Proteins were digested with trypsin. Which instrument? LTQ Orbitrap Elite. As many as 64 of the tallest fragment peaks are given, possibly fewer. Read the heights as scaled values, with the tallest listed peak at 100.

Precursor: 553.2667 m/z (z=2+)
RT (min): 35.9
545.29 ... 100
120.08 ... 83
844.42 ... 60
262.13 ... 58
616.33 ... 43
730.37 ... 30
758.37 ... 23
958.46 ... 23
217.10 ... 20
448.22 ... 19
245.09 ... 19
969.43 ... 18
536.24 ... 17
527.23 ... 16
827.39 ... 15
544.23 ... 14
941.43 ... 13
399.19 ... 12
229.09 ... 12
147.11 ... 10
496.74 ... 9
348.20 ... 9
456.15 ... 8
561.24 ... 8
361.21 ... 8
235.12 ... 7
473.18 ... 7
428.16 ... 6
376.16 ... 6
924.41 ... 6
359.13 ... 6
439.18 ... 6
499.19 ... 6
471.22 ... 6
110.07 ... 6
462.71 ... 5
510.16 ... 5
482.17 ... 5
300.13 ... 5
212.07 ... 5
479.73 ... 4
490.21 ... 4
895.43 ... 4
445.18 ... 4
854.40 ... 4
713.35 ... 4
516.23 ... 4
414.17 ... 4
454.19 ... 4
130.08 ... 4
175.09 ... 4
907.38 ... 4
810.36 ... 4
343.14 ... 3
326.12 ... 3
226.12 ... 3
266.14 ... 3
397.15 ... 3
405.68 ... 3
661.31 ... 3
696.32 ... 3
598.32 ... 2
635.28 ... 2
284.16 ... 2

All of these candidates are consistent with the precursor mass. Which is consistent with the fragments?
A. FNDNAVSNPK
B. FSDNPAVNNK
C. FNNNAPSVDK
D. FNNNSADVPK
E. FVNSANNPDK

Answer: C
Number of matched b and y ions: 4 for A, 4 for B, 11 for C, 8 for D and 4 for E.

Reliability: confident, 99%
Interpreted peaks: 120.08 [imm. F]; 147.11 [y(1)]; 229.09 [internal NN]; 245.09 [b(2)-NH3]; 284.16 [internal PSV]; 300.13 [internal NNA]; 359.13 [b(3)-NH3]; 361.21 [y(3)]; 376.16 [b(3)]; 399.19 [internal PSVD]; 414.17 [internal NNNA]; 471.22 [y(9)-NH3++]; 473.18 [b(4)-NH3]; 479.73 [y(9)++]; 490.21 [b(4)]; 545.29 [y(5)]; 561.24 [b(5)]; 598.32 [y(6)-H2O]; 616.33 [y(6)]; 713.35 [y(7)-NH3]; 730.37 [y(7)]; 827.39 [y(8)-NH3]; 844.42 [y(8)]; 941.43 [y(9)-NH3]; 958.46 [y(9)]